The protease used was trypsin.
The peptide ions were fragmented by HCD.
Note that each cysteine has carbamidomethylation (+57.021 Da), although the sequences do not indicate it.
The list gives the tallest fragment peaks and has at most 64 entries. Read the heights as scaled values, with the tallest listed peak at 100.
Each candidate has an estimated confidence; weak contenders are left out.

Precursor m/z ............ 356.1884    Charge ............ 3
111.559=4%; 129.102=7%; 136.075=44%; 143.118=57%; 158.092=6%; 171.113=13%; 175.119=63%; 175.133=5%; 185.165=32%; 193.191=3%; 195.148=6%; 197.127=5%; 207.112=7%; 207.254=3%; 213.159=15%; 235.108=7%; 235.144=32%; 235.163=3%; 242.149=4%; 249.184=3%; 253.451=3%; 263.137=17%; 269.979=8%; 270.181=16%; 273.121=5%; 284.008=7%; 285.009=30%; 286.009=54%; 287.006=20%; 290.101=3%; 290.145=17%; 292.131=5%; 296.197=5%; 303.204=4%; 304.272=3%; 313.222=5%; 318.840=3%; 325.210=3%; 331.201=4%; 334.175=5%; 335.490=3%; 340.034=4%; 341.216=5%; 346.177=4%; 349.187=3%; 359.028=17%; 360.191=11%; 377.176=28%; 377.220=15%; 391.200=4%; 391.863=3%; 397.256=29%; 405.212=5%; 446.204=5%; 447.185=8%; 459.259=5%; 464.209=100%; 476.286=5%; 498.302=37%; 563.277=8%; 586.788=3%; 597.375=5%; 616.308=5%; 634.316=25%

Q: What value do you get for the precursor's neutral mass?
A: Neutral mass = 3 × (m/z − 1.00728) = 1065.543 Da.

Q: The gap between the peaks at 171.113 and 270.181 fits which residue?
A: The difference is 99.068, which corresponds to valine (V), residue mass 99.068.

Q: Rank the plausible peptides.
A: GIVYAVSSDR - 0.99

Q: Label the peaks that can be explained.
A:
136.075	immonium Y
143.118	a2
158.092	y1-NH3
171.113	b2
175.119	y1
185.165	internal-IV-CO
207.112	internal-YA-CO
213.159	internal-IV
235.108	internal-YA
235.144	internal-VY-CO
263.137	internal-VY
270.181	b3
273.121	y2-NH3
290.145	y2
334.175	internal-VYA
377.176	y3
447.185	y4-NH3
464.209	y4
563.277	y5
616.308	y6-H2O
634.316	y6

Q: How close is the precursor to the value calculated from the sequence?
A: The mass error is -2.0 ppm, as the calculated m/z is 356.1891.